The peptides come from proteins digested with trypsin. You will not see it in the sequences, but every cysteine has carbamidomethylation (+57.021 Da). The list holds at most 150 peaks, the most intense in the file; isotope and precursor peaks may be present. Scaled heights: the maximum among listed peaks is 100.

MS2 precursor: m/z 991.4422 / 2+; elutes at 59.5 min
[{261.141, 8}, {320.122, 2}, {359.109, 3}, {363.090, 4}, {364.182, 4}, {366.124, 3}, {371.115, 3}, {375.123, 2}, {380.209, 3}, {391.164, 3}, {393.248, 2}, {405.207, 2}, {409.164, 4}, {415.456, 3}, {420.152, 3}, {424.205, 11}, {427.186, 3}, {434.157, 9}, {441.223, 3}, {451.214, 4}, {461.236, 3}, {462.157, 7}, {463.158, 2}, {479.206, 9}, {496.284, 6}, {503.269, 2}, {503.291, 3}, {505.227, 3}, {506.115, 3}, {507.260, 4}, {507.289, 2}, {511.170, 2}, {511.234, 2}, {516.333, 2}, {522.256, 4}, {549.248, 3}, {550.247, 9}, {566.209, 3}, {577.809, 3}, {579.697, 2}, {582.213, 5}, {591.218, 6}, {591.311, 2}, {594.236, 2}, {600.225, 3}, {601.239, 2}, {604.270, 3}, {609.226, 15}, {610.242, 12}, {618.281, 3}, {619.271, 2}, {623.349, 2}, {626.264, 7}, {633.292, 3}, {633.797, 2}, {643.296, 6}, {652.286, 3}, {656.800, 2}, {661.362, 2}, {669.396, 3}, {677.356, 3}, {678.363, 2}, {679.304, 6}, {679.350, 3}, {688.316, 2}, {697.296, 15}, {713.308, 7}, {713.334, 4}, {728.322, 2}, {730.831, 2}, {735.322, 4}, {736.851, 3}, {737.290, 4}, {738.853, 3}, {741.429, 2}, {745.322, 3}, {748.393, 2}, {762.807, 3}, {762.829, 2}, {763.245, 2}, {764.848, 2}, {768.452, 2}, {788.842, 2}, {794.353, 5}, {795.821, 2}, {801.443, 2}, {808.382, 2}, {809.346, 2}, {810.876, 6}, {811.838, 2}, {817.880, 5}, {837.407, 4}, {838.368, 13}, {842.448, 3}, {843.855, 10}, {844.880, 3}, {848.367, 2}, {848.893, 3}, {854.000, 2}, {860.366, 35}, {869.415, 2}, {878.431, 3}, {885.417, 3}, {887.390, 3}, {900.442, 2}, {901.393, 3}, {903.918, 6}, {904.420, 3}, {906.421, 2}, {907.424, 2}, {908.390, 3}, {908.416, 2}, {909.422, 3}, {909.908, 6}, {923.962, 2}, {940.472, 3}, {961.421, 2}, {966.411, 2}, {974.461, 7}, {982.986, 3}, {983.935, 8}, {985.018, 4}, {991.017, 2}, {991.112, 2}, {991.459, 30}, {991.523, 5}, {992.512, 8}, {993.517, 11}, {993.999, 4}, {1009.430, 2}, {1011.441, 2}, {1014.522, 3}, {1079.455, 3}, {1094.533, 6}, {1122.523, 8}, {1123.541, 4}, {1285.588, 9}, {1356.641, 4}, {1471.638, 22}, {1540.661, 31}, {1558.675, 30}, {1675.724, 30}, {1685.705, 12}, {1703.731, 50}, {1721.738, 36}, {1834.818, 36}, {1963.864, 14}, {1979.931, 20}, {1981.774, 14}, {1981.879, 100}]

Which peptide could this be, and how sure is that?
SCDVFKGNTLYADSYLE
Confidence in the match: near certain, 99%

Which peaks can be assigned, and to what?
y2 261.141, y3 424.205, y4 511.234, y5 626.264, y6 697.296, y7 860.366, b3 363.090, b4 462.157, b5 609.226, b7 794.353, b8 908.390, b9 1009.430, b9++ 505.227, b10 1122.523, b11 1285.588, b11++ 643.296, b12 1356.641, b13 1471.638, b14 1558.675, b15 1721.738, b16 1834.818, y6-H2O 679.304, b5-H2O 591.218, b14-H2O 1540.661, b15-H2O 1703.731, b16-NH3++ 909.422, precursor 1981.879, SYL internal 364.182, b4 isotope 463.158

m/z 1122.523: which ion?
The peak at m/z 1122.523 is assigned to b10, which represents the first 10 residues (SCDVFKGNTL), charge 1+.

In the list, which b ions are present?
b3, b4, b5, b7, b8, b9, b10, b11, b12, b13, b14, b15 and b16.

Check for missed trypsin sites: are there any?
1 (after K6).